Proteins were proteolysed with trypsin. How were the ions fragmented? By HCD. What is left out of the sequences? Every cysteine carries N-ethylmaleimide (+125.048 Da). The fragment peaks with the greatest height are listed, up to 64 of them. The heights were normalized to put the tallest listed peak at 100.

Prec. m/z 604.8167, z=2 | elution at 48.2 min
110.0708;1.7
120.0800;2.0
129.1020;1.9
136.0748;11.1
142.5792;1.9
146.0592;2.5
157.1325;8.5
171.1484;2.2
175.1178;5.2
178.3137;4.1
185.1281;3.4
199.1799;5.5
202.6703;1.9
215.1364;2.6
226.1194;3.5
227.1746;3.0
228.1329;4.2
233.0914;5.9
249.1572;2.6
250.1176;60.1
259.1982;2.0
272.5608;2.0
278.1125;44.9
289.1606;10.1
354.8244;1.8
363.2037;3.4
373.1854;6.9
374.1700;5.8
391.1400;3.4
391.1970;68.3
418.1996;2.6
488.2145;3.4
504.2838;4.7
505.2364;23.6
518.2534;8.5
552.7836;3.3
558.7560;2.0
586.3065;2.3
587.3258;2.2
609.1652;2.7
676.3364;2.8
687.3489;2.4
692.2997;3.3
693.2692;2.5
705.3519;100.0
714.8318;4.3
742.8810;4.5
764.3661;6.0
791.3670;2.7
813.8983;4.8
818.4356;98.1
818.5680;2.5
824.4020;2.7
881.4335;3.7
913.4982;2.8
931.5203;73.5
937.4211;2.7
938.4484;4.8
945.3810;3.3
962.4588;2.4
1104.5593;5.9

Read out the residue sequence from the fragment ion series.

Precursor: m/z 604.8167; charge: 2+; neutral mass: 1207.619 Da.

y ions, from the C-terminus, starting at water plus a proton (19.018):
y1 175.1178: +156.1000 = R
y2 289.1606: +114.0428 = N
y3 418.1996: +129.0390 = E
y4 505.2364: +87.0368 = S
y6 705.3519: +200.1155 = a mass that would fit L/I + S, or T + V
y7 818.4356: +113.0837 = L/I
y8 931.5203: +113.0847 = L/I
Subtract the last y ion from the whole peptide (MH+): 277.11 = a mass that would fit N + Y

For the b series, read from the N-terminus and start from a proton (1.007):
b2 278.1125: +277.1052 = a mass that would fit N + Y
b3 391.1970: +113.0845 = L/I
b4 504.2838: +113.0868 = L/I

Putting the steps together: (277.1052 Da)LL(200.1155 Da)SENR. This is not a full sequence. L stands for leucine or isoleucine, which have the same mass.

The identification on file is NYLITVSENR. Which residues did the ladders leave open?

277.1052 Da is NY, whose residues add up to 277.106.
200.1155 Da is TV, whose residues add up to 200.116.
Peptide mass: 1207.620 Da (calculated).

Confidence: very high, 99%
Ions assigned:
175.12  y1
289.16  y2
418.20  y3
505.24  y4
705.35  y6
818.44  y7
931.52  y8
278.11  b2
391.20  b3
504.28  b4
488.21  y4-NH3
687.35  y6-H2O
913.50  y8-H2O
373.19  b3-H2O
374.17  b3-NH3
250.12  a2
363.20  a3
199.18  int. LI-CO
227.17  int. LI
136.07  imm. Y